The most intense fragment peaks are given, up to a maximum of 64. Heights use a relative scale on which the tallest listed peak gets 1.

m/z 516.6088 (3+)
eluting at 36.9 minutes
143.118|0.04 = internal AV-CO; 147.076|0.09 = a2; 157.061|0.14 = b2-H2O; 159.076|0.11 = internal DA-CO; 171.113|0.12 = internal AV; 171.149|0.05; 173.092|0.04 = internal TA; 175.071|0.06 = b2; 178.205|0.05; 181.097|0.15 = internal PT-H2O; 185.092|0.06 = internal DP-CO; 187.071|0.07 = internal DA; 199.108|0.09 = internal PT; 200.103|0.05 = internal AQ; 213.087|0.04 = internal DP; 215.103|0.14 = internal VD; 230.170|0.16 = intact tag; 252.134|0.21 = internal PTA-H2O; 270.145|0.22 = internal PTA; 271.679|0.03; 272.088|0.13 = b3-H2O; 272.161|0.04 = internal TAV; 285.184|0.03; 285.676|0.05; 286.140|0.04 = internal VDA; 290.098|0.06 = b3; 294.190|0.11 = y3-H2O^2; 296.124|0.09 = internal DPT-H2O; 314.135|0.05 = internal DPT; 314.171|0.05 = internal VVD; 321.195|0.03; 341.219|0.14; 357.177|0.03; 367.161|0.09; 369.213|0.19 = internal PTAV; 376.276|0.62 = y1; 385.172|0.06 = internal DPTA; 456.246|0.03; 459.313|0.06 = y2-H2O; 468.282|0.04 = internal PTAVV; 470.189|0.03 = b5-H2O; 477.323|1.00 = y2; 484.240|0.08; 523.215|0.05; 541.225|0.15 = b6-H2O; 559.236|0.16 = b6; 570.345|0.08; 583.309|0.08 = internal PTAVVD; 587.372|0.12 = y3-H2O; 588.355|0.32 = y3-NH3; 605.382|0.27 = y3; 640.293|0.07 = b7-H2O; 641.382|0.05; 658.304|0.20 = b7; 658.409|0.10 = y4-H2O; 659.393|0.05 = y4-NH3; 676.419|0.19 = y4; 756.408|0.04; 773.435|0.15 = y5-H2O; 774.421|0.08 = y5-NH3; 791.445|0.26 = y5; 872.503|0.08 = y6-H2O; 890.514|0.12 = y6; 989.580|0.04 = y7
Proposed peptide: SSDPTAVVDAQTK[TMT6plex], 99%
Theoretical neutral mass: 1546.8042 Da
Mass error: +0.3 ppm
Share of listed intensity explained: 89%
Bond coverage: 9 of 12
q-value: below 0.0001
Protein: Choline dehydrogenase, mitochondrial (Chdh, Q8BJ64)
Protein positions: 523-535
Organism: Mus musculus
Order not fixed by the main ion series: P4-A6

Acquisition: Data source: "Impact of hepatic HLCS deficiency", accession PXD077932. The biological source of the sample is Mus musculus. Liver lysed in 8 M urea/TEAB, digested with LysC and trypsin, TMT 10-plex labelled, basic pH reverse-phase fractionation into 24 fractions, each run 2 h on Easy nLC 1200 with Orbitrap Fusion Lumos, HCD MS2. Sample details: run type: fraction series; material: liver; genotype: Hlcs floxed; time: 24 h fasted; tmt mix: eGFP-injected control and iCre-injected Hlcs liver knockout; fraction: 3. Digested with trypsin. Acquisition details: instrument Orbitrap Fusion Lumos, fragmentation HCD.